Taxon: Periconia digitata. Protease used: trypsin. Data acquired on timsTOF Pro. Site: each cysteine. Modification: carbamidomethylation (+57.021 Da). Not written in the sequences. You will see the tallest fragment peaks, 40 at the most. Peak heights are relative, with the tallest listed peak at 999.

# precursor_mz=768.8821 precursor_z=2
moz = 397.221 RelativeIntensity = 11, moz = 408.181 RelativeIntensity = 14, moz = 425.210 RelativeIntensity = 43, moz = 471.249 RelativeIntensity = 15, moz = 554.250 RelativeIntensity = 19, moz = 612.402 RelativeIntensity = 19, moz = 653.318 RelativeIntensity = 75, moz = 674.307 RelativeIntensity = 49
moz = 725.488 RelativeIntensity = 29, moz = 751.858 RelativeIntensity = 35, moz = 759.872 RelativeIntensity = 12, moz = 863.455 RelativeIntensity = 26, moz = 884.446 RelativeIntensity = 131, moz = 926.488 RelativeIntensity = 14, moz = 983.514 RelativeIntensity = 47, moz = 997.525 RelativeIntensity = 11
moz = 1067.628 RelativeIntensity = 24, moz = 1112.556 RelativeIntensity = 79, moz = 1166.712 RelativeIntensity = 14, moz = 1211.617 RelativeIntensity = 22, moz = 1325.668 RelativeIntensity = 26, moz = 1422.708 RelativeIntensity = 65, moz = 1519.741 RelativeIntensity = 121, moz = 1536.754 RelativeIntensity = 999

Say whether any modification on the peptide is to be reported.
No, there is none to report.

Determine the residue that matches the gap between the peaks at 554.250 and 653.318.
A gap of 99.068 fits valine (V), residue mass 99.068.

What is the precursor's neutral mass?
M = (m/z − 1.00728) × 2 = 1535.750 Da.

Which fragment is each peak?
674.307 is y5, 884.446 is y7 +PL, 983.514 is y8 +V, 1112.556 is y9 +E, 1211.617 is y10 +V, 1325.668 is y11 +N, 1422.708 is y12 +P, 425.210 is b4, 554.250 is b5 +E, 653.318 is b6 +V, 863.455 is b8 +PL, 408.181 is b4-17, 759.872 is prec-18^2, 1536.754 is prec, 397.221 is int(LPW)

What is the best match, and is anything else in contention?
{"NPNVEVPLPWDEK": "99%"}
Likely interfering peptide: AVSNVNDIIAPALIK, 2+, precursor 769.45. Ions: 471.249 is b5, 612.402 is y6, 725.488 is y7, 926.488 is b9, 997.525 is b10, 1067.628 is y10